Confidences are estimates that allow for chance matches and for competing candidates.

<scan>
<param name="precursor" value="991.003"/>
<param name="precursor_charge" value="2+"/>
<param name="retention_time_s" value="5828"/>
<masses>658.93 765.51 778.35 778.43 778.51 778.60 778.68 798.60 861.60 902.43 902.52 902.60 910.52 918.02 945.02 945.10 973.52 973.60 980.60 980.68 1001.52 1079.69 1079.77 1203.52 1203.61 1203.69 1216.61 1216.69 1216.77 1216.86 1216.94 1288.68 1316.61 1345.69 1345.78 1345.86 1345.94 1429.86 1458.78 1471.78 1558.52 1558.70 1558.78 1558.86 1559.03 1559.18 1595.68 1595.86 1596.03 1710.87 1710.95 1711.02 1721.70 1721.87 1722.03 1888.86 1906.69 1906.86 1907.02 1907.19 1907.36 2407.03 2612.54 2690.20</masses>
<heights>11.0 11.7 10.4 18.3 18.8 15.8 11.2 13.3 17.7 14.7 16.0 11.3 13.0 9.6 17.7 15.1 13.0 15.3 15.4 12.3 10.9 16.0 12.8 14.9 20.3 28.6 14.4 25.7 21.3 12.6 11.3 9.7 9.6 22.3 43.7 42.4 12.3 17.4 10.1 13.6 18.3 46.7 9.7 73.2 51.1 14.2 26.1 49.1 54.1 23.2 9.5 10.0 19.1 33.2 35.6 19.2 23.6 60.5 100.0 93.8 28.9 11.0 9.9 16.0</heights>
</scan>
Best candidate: [+57.0215]-NVDHIEHVSDLLEYLK
Confidence in the match: 60%
Not ruled out: anything else 40%
Measured neutral mass: 1979.991 Da
Annotation: 658.93 b11^2, 765.51 b6, 778.51 y6, 798.60 y13^2, 861.60 b14^2, 902.52 b7, 918.02 b15^2, 973.60 a8, 980.60 y8, 1001.52 b8, 1079.69 y9, 1203.69 b10, 1216.69 y10, 1288.68 a11, 1316.61 b11, 1345.78 y11, 1429.86 b12, 1458.78 y12, 1558.86 b13, 1596.03 y13, 1710.87 y14, 1722.03 b14

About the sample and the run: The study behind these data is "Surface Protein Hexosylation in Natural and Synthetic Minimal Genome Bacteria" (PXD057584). Species in the dataset: Mycoplasmoides genitalium G37 and Mycoplasma mycoides subsp. capri str. GM12. Sample conditions: strain: JCVI-Syn3A; material: membrane-enriched cell fraction; genotype: synthetic minimal genome; medium: SP4 medium with 3 mg/mL maltose; time: stationary phase; extract: trypsin/Lys-C digest, C18 cleanup. Proteins were proteolysed with trypsin. Spectra from LTQ Orbitrap Velos Pro. Fragment m/z values are accurate only to about 0.5.